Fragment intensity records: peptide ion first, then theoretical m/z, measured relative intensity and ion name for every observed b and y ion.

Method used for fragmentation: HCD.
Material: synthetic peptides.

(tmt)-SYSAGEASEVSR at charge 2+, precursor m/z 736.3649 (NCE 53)
175.119 100 (y1)
262.151 28 (y2)
317.202 80 (b1)
361.219 26 (y3)
480.266 41 (b2)
490.262 7 (y4)
567.298 64 (b3)
638.335 39 (b4)
648.331 11 (y6)
695.356 61 (b5)
824.399 50 (b6)
895.436 9 (b7)

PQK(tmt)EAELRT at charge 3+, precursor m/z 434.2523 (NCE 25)
120.066 3 (y1)
226.119 33 (b2)
292.192 36 (b3^2)
356.713 26 (b4^2)
389.251 22 (y3)
392.232 15 (b5^2)
456.753 7 (b6^2)
518.293 20 (y4)
538.319 100 (y7^2)
589.330 22 (y5)
591.346 2 (b8^2)
602.348 64 (y8^2)
718.373 20 (y6)

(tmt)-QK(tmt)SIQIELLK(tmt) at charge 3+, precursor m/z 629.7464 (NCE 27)
358.247 7 (b2^2)
376.276 40 (y1)
401.763 13 (b3^2)
458.305 53 (b4^2)
489.360 40 (y2)
522.334 100 (b5^2)
578.876 73 (b6^2)
602.444 27 (y3)
643.398 60 (b7^2)
699.940 40 (b8^2)
731.486 27 (y4)
756.482 20 (b9^2)
844.570 13 (y5)
972.629 13 (y6)

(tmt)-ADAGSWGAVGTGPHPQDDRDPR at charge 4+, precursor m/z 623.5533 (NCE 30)
175.119 5 (y1)
272.172 100 (y2)
329.667 2 (y5^2)
379.179 6 (y9^3)
416.234 2 (b2)
464.220 1 (y12^3)
483.227 2 (y13^3)
487.271 2 (b3)
516.250 3 (y14^3)
543.300 2 (y4)
544.293 7 (b4)
616.792 3 (y10^2)
631.325 25 (b5)
645.303 4 (y11^2)
658.327 2 (y5)
695.827 4 (y12^2)
724.337 30 (y13^2)
740.680 24 (b20^3)
747.370 3 (b14^2)
773.871 14 (y14^2)
809.390 6 (y15^2)
817.404 5 (b6)
837.901 14 (y16^2)
874.426 15 (b7)
917.440 5 (b17^2)
945.463 24 (b8)
1044.531 3 (b9)
1101.553 1 (b10)
1259.622 1 (b12)

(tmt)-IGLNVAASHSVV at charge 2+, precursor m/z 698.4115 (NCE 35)
300.161 12 (y6^2)
343.254 16 (b1)
400.276 7 (b2)
441.246 16 (y4)
513.360 12 (b3)
528.278 4 (y5)
546.822 38 (b9^2)
590.338 100 (b10^2)
627.403 51 (b4)
639.872 16 (b11^2)
726.471 43 (b5)
797.508 58 (b6)
868.545 71 (b7)
955.577 97 (b8)
1053.569 1 (y11)

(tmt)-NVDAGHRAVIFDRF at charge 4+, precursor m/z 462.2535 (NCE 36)
166.086 5 (y1)
292.645 3 (y4^2)
322.187 37 (y2)
327.181 16 (b7^3)
341.863 4 (y8^3)
344.213 100 (b1)
350.860 11 (b8^3)
383.882 3 (b9^3)
387.549 3 (y9^3)
406.556 3 (y10^3)
430.235 4 (y11^3)
437.214 46 (y3)
443.282 66 (b2)
490.267 22 (b7^2)
512.290 15 (y8^2)
525.786 32 (b8^2)
558.308 91 (b3)
575.320 37 (b9^2)
580.820 24 (y9^2)
584.283 81 (y4)
609.331 50 (y10^2)
629.346 10 (b4)
631.862 5 (b10^2)
644.849 45 (y11^2)
686.367 6 (b5)
697.367 24 (y5)
702.363 19 (y12^2)
796.435 5 (y6)
867.472 8 (y7)

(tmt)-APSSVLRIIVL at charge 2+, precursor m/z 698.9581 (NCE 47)
132.102 3 (y1)
231.170 26 (y2)
301.207 100 (b1)
398.260 4 (b2)
470.793 41 (b7^2)
485.292 15 (b3)
527.335 7 (b8^2)
572.324 80 (b4)
583.877 6 (b9^2)
613.440 11 (y5)
671.393 86 (b5)
726.524 4 (y6)
784.477 25 (b6)
825.592 3 (y7)
912.624 5 (y8)
999.656 8 (y9)
1096.709 31 (y10)

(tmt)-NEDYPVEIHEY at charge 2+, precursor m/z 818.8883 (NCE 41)
182.081 2 (y1)
344.213 8 (b1)
448.183 8 (y3)
473.256 10 (b2)
588.283 100 (b3)
751.346 74 (b4)
848.399 15 (b5)
947.467 20 (b6)
1076.510 26 (b7)
1189.594 2 (b8)